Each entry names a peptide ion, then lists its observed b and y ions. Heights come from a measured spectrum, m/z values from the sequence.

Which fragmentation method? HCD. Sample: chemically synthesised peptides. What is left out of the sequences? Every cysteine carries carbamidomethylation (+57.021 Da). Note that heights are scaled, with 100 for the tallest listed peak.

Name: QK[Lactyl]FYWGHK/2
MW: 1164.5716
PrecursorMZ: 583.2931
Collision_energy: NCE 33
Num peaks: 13
147.113 78 y1
284.172 29 y2
329.182 37 b2
341.193 56 y3
345.672 6 y5^2
419.206 10 y6^2
476.250 7 b3
510.240 13 b7^2
527.273 48 y4
690.336 56 y5
837.404 100 y6
1019.473 14 b7
1037.520 11 y7

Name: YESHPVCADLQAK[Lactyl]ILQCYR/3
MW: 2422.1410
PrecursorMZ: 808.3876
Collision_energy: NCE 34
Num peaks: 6
175.119 100 y1
293.113 18 b2
338.182 65 y2
517.204 36 b4
713.325 38 b6
1022.509 31 y16^2

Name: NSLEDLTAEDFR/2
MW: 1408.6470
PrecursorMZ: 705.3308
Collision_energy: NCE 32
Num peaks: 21
175.119 41 y1
202.082 54 b2
315.166 45 b3
322.187 100 y2
369.674 2 y6^2
437.214 14 y3
444.209 8 b4
548.251 4 y9^2
559.236 8 b5
566.257 17 y4
637.294 38 y5
672.320 2 b6
738.342 66 y6
773.368 2 b7
844.405 1 b8
851.426 38 y7
966.453 58 y8
1088.474 1 b10
1095.495 65 y9
1208.579 23 y10
1295.611 2 y11

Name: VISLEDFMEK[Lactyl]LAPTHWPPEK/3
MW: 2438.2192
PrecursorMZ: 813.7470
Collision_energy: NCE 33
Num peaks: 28
147.113 10 y1
213.160 38 b2
276.155 2 y2
300.192 15 b3
373.208 17 y3
470.261 100 y4
496.253 4 y8^2
531.772 3 y9^2
656.340 19 y5
657.345 7 b6
688.372 3 y11^2
752.893 2 y12^2
793.399 9 y6
818.414 8 y13^2
891.948 4 y14^2
892.450 3 b15^2
894.447 4 y7
949.461 7 y15^2
991.500 62 y8
1013.983 5 y16^2
1062.537 48 y9
1070.525 2 y17^2
1114.041 8 y18^2
1170.583 2 y19^2
1175.621 29 y10
1375.737 15 y11
1504.779 14 y12
1635.820 8 y13

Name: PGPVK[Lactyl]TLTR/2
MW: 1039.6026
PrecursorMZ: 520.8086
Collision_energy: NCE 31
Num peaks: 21
155.081 39 b2
175.119 25 y1
252.134 6 b3
276.167 88 y2
326.687 2 b6^2
345.711 1 y5^2
351.203 11 b4
383.229 1 b7^2
389.251 10 y3
395.245 2 y6^2
443.771 100 y7^2
472.282 29 y8^2
490.298 36 y4
551.319 6 b5
652.366 3 b6
690.414 47 y5
765.451 1 b7
789.483 22 y6
866.498 1 b8
886.536 34 y7
943.557 58 y8

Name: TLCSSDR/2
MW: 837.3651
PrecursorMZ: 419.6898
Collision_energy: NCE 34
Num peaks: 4
175.119 100 y1
215.139 27 b2
290.146 75 y2
377.178 78 y3

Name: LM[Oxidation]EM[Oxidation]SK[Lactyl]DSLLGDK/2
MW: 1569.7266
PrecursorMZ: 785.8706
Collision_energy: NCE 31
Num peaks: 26
147.113 37 y1
261.127 47 b2
262.140 27 y2
319.161 100 y3
390.169 30 b3
412.680 1 b6^2
432.245 35 y4
517.772 5 y9^2
537.205 8 b4
545.329 12 y5
570.252 2 b9^2
591.290 7 y10^2
624.237 6 b5
632.361 29 y6
655.811 2 y11^2
729.329 8 y12^2
747.388 36 y7
824.353 1 b6
939.380 2 b7
947.504 10 y8
1026.412 1 b8
1034.536 35 y9
1139.496 2 b9
1181.572 20 y10
1310.614 29 y11
1457.650 2 y12

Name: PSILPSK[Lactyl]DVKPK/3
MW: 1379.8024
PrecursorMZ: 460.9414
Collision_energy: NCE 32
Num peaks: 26
147.113 25 y1
185.092 37 b2
236.168 7 y4^2
244.166 69 y2
293.682 3 y5^2
298.176 61 b3
372.261 18 y3
393.740 7 y6^2
411.260 44 b4
437.256 9 y7^2
471.329 19 y4
485.782 100 y8^2
505.282 1 b9^2
508.313 5 b5
542.324 27 y9^2
586.356 25 y5
598.866 4 y10^2
642.382 6 y11^2
786.472 13 y6
795.461 2 b7
873.504 13 y7
910.488 4 b8
970.557 38 y8
1009.556 1 b9
1083.641 5 y9
1137.651 1 b10

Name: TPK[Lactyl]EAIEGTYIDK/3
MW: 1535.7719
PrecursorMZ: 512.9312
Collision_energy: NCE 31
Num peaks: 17
147.113 83 y1
199.108 25 b2
200.116 5 b3^2
262.140 49 y2
264.637 2 b4^2
300.155 25 b5^2
375.224 13 y3
528.266 16 b4
538.287 17 y4
581.785 6 b10^2
599.304 100 b5
638.327 5 b11^2
639.335 14 y5
696.356 36 y6
718.369 5 y12^2
825.399 14 y7
938.483 7 y8

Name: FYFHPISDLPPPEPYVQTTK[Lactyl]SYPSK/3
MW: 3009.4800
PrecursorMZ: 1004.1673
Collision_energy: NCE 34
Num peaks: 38
147.113 9 y1
234.145 13 y2
298.137 2 b4^2
311.139 6 b2
331.198 68 y3
458.207 2 b3
494.261 17 y4
504.235 4 b8^2
556.285 3 y9^2
581.293 15 y5
595.266 37 b4
605.819 2 y10^2
609.303 6 b10^2
657.830 2 b11^2
692.319 7 b5
735.877 12 y12^2
781.409 16 y6
805.403 7 b6
848.925 3 y14^2
882.457 16 y7
892.435 4 b7
897.451 29 y15^2
945.978 14 y16^2
983.504 30 y8
1007.462 66 b8
1103.549 7 y19^2
1111.563 31 y9
1120.546 100 b9
1210.631 77 y10
1217.599 15 b10
1314.652 3 b11
1373.695 7 y11
1411.704 2 b12
1470.747 36 y12
1540.747 13 b13
1599.790 3 y13
1696.843 13 y14
1793.896 9 y15

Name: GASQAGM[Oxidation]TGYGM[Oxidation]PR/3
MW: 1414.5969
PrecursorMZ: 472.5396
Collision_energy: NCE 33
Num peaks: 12
129.066 45 b2
175.119 50 y1
216.098 40 b3
272.172 42 y2
320.150 6 y5^2
344.156 10 b4
419.207 5 y3
472.215 16 b6
476.229 100 y4
639.292 39 y5
696.313 35 y6
797.361 19 y7

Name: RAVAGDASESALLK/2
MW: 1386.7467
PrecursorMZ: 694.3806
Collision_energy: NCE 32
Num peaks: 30
147.113 100 y1
260.197 37 y2
321.172 4 b7^2
327.214 17 b3
373.281 13 y3
374.216 77 y7^2
398.251 7 b4
429.209 7 b9^2
444.318 4 y4
472.725 2 b10^2
508.244 27 b11^2
531.350 9 y5
570.299 20 b6
580.812 22 y12^2
616.330 7 y13^2
621.328 9 b13^2
641.337 24 b7
728.369 4 b8
747.425 15 y7
818.462 14 y8
857.411 21 b9
933.489 3 y9
944.443 7 b10
990.510 1 y10
1015.480 33 b11
1061.547 5 y11
1128.564 24 b12
1160.616 11 y12
1231.653 4 y13
1241.648 18 b13

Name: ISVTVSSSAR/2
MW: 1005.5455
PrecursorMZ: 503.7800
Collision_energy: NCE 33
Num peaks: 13
175.119 19 y1
201.123 36 b2
246.156 2 y2
300.192 5 b3
333.188 3 y3
401.239 5 b4
420.220 10 y4
507.252 59 y5
606.321 41 y6
707.368 100 y7
761.404 1 b8
806.437 43 y8
893.469 53 y9

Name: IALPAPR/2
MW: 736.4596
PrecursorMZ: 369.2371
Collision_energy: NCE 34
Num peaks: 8
175.119 53 y1
185.128 47 b2
220.634 19 y4^2
272.172 26 y2
343.209 12 y3
440.262 100 y4
553.346 20 y5
624.383 24 y6